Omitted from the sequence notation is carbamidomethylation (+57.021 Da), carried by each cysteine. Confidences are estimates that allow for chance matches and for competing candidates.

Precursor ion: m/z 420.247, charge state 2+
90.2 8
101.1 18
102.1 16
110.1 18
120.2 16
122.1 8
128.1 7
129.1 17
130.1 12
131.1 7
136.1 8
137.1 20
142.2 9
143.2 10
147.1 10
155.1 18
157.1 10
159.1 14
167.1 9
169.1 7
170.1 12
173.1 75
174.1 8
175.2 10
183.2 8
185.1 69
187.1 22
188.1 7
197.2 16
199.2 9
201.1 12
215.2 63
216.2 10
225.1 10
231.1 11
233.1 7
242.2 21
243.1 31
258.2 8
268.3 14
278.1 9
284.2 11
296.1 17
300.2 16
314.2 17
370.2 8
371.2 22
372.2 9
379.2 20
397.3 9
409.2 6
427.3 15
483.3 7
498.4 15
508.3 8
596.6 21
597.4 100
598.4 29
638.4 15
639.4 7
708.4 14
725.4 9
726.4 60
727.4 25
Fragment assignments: 185.1 = y1 +R[Label:13C(6)15N(4)], 314.2 = y2 +E, 427.3 = y3 +I, 597.4 = y5 +GL, 726.4 = y6 +E, 243.1 = b2 +IE, 300.2 = b3 +G, 167.1 = y1-18, 296.1 = y2-18, 409.2 = y3-18, 708.4 = y6-18, 225.1 = b2-18, 508.3 = b5-18, 215.2 = a2, 598.4 = y5 iso1, 727.4 = y6 iso1
Rank 1: IEGLIER[Label:13C(6)15N(4)], 50%; else LEGLLER[Label:13C(6)15N(4)], 50%
These differ only by I and L, which have the same mass.

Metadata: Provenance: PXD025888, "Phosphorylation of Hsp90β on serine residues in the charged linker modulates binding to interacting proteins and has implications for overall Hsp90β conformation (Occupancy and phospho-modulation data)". Material from Homo sapiens was analysed. Instrument | Orbitrap Fusion. The fragment scans are low resolution (about ±0.5 m/z).